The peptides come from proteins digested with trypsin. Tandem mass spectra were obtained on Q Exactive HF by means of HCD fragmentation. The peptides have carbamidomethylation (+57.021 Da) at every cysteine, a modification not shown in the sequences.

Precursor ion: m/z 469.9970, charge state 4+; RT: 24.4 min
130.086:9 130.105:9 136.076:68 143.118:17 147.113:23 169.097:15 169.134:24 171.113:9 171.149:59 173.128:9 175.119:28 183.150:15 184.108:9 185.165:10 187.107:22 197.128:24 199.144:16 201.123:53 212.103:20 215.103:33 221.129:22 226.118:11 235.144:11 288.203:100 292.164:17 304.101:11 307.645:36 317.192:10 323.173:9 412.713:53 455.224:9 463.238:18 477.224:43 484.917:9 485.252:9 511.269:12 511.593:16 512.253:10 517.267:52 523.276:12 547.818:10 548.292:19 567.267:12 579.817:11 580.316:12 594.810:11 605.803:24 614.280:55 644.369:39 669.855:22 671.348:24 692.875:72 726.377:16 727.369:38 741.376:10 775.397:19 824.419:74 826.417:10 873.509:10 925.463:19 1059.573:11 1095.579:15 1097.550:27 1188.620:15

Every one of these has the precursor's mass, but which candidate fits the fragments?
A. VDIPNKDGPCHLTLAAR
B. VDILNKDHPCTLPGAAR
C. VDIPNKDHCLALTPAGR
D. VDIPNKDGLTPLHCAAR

D: VDIPNKDGLTPLHCAAR.

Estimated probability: 99%
Identified fragments: 824.419 is y7, 614.280 is y5, 412.713 is y7^2+, 517.267 is y14^3+, 477.224 is y4, 727.369 is y6, 307.645 is y5^2+, 215.103 is b2, 175.119 is y1, 605.803 is y11^2+, 669.855 is y12^2+, 187.107 is a2, 775.397 is y14^2+, 548.292 is y10^2+, 925.463 is y8, 463.238 is y8^2+, 1095.579 is y10, 511.269 is y9-NH3^2+, 317.192 is y3, 485.252 is y13^3+ 13C, 484.917 is y13^3+, 455.224 is int. PNKD